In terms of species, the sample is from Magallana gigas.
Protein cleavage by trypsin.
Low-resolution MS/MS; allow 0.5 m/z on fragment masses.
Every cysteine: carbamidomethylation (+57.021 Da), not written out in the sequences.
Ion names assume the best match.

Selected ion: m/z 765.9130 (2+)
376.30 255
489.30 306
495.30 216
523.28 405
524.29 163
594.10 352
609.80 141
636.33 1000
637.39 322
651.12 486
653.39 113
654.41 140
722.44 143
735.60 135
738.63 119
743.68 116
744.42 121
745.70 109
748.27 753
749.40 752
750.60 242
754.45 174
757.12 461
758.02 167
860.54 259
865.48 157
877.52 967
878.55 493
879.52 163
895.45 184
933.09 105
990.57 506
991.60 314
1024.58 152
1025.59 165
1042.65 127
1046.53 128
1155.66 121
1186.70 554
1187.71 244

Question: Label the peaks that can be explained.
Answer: [(376.30, "y3"), (489.30, "y4"), (523.28, "b5-H2O"), (594.10, "y10^2"), (636.33, "y5"), (637.39, "y5 iso1"), (651.12, "y11^2"), (654.41, "b6"), (749.40, "y6"), (750.60, "y6 iso1"), (754.45, "a7"), (757.12, "prec-H2O^2"), (860.54, "y7-NH3"), (877.52, "y7"), (878.55, "y7 iso1"), (895.45, "b8"), (990.57, "y8"), (991.60, "y8 iso1"), (1024.58, "b9-H2O"), (1025.59, "b9-NH3"), (1042.65, "b9"), (1155.66, "b10"), (1186.70, "y10"), (1187.71, "y10 iso1")]

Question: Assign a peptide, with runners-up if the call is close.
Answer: ETNPVLQIFLDNK 99%